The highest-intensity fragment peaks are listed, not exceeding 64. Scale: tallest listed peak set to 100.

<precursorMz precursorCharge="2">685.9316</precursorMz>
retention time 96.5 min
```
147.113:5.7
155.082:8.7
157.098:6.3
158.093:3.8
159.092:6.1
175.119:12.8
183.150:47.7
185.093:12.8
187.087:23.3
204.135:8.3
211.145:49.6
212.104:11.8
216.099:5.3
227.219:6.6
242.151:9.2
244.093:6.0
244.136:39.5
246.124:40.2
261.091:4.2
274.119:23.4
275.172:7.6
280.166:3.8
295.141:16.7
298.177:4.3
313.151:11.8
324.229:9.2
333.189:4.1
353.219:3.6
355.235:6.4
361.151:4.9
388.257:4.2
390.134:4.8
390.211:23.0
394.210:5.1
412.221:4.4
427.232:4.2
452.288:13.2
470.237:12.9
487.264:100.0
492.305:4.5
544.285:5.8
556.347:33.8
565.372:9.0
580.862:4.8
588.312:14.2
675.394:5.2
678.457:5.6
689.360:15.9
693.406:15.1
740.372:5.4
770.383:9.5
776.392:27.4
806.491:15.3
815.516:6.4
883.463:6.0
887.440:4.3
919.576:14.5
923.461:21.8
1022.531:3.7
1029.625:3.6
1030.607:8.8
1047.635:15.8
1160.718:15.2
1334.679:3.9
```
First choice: PLIQILHPALAGK
Confidence: 99%
Modifications: none | Calculated monoisotopic mass: 1369.8446 Da | Error: +3.0 ppm | Backbone bonds with an ion: 10 of 12 | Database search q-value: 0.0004 | Neutral mass: 1369.849 Da | Residues the ladder does not order: P1-L2, P8-A9
Explained peaks:
```
147.113:5.7 = y1
155.082:8.7 = none
157.098:6.3 = none
158.093:3.8 = none
159.092:6.1 = none
175.119:12.8 = none
183.150:47.7 = a2
185.093:12.8 = none
187.087:23.3 = none
204.135:8.3 = y2
211.145:49.6 = b2
212.104:11.8 = none
216.099:5.3 = none
227.219:6.6 = none
242.151:9.2 = int(LAG)
244.093:6.0 = none
244.136:39.5 = none
246.124:40.2 = none
261.091:4.2 = none
274.119:23.4 = none
275.172:7.6 = y3
280.166:3.8 = none
295.141:16.7 = none
298.177:4.3 = none
313.151:11.8 = none
324.229:9.2 = b3
333.189:4.1 = none
353.219:3.6 = int(PALA)
355.235:6.4 = int(LIQ)
361.151:4.9 = none
388.257:4.2 = y4
390.134:4.8 = none
390.211:23.0 = none
394.210:5.1 = none
412.221:4.4 = none
427.232:4.2 = none
452.288:13.2 = b4
470.237:12.9 = none
487.264:100.0 = none
492.305:4.5 = b9²⁺
544.285:5.8 = none
556.347:33.8 = y6
565.372:9.0 = b5
580.862:4.8 = y11²⁺
588.312:14.2 = none
675.394:5.2 = none
678.457:5.6 = b6
689.360:15.9 = none
693.406:15.1 = y7
740.372:5.4 = none
770.383:9.5 = none
776.392:27.4 = none
806.491:15.3 = y8
815.516:6.4 = b7
883.463:6.0 = none
887.440:4.3 = none
919.576:14.5 = y9
923.461:21.8 = none
1022.531:3.7 = none
1029.625:3.6 = none
1030.607:8.8 = y10-NH3
1047.635:15.8 = y10
1160.718:15.2 = y11
1334.679:3.9 = none
```

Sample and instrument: Biological source: Danio rerio. Protein digestion was performed with trypsin. Acquired with HCD fragmentation.